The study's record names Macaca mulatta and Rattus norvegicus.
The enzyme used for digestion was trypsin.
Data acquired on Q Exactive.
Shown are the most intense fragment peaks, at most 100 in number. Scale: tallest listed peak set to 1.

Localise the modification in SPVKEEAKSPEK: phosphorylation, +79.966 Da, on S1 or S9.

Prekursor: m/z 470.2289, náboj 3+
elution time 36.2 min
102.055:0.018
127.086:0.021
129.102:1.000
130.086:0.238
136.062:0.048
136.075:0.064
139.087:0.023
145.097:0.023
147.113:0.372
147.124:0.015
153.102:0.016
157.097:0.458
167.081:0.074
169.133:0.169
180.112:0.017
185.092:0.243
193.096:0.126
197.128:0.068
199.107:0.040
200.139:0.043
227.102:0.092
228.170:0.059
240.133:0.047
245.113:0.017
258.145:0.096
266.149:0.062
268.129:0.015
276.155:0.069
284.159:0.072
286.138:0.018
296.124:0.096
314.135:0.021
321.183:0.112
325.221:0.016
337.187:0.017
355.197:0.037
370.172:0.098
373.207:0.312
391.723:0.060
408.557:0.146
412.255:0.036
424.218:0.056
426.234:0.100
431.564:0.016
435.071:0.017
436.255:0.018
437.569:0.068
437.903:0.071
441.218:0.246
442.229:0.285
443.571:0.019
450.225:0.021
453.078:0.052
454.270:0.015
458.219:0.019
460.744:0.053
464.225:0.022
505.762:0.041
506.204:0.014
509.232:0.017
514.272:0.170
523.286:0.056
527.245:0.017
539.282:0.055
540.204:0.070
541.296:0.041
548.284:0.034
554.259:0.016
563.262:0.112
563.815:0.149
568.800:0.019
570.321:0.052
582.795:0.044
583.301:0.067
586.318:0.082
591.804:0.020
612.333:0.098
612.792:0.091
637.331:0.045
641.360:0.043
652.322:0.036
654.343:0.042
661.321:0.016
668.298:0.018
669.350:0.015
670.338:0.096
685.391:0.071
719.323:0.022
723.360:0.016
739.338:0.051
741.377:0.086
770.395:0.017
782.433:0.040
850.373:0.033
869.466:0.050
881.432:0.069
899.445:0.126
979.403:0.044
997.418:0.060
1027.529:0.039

Answer: S9 (SPVKEEAKS(ph)PEK). Ion evidence (b2 at 185.092, y6^2 at 370.172 and y9^2 at 563.262) fits S9, not S1.

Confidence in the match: almost certain, 99%
Ions assigned:
102.055,imm E
129.102,y1-H2O
130.086,y1-NH3
147.113,y1
157.097,a2
167.081,b2-H2O
169.133,int. PV-CO
185.092,b2
197.128,int. PV
199.107,int. PE-CO
200.139,int. AK
227.102,int. PE
228.170,int. VK
258.145,y2-H2O
266.149,b3-H2O
276.155,y2
284.159,b3
321.183,y6-H3PO4^2
325.221,int. PVK
355.197,y3-H2O
370.172,y6^2
373.207,y3
412.255,b4
426.234,b8-H2O^2
437.569,parent-H3PO4^3
437.903,parent-H3PO4^3 isotope
441.218,y11^3
442.229,y4-H3PO4
450.225,y8-H3PO4^2
464.225,parent-H2O^3
514.272,y9-H3PO4^2
523.286,b5-H2O
540.204,y4
541.296,b5
554.259,y9-H2O^2
563.262,y9^2
570.321,y5-H3PO4
582.795,b11-H3PO4^2
612.333,y11-H3PO4^2
612.792,y10^2
641.360,y6-H3PO4
652.322,b6-H2O
654.343,int. PVKEEA
661.321,y11^2
668.298,y5
670.338,b6
723.360,b7-H2O
739.338,y6
741.377,b7
770.395,y7-H3PO4
850.373,y7-H2O
869.466,b8
899.445,y8-H3PO4
979.403,y8-H2O
997.418,y8
1027.529,y9-H3PO4